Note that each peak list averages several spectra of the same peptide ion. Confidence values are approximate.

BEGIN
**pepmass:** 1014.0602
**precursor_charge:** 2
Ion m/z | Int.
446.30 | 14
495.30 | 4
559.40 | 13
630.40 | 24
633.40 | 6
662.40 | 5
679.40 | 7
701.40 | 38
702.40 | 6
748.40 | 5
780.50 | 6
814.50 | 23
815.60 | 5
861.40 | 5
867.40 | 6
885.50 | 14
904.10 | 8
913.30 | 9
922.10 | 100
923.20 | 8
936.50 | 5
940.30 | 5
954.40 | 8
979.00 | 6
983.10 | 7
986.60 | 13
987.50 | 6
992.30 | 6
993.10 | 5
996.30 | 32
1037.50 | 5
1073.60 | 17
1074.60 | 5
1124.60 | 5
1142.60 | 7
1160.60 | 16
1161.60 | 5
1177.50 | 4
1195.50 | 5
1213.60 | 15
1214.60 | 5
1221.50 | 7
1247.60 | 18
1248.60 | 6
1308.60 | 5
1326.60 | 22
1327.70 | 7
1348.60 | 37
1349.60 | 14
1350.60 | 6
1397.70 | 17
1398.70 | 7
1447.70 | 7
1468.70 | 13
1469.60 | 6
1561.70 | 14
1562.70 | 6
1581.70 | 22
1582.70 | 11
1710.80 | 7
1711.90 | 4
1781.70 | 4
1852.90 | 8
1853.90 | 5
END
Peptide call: AIPAINVTSSSTAIAALEAAR (very high, 99%)
PTMs: none; Formula: C87H151N25O30; Calculated monoisotopic mass: 2026.1059 Da; Cleavages seen: 16 of 20; Protein's organism: Schizosaccharomyces pombe; Residues whose order the peaks leave open: A1-I2, P3-I5
Explained peaks:
446.30  y4+
559.40  y5+
630.40  y6+
701.40  y7+
814.50  y8+
885.50  y9+
986.60  y10+
1073.60  y11+
1160.60  y12+
1247.60  y13+
1348.60  y14+
1447.70  y15+
1561.70  y16+
922.10  y19++
679.40  b7+
780.50  b8+
954.40  b10+
1213.60  b13+
1326.60  b14+
1397.70  b15+
1468.70  b16+
1581.70  b17+
1710.80  b18+
1852.90  b20+
662.40  b7-NH3+
936.50  b10-H2O+
1124.60  b12-H2O+
1195.50  b13-H2O+
1308.60  b14-H2O+
702.40  y7+ isotope
815.60  y8+ isotope
987.50  y10+ isotope
1074.60  y11+ isotope
1161.60  y12+ isotope
1214.60  b13+ isotope
1248.60  y13+ isotope
1327.70  b14+ isotope
1349.60  y14+ isotope
1398.70  b15+ isotope
1469.60  b16+ isotope
1562.70  y16+ isotope
1582.70  b17+ isotope
1711.90  b18+ isotope
1853.90  b20+ isotope

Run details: Organism(s): Schizosaccharomyces pombe. Fragmentation technique: CID. Fragment masses are of low resolution, good to about 0.5 m/z.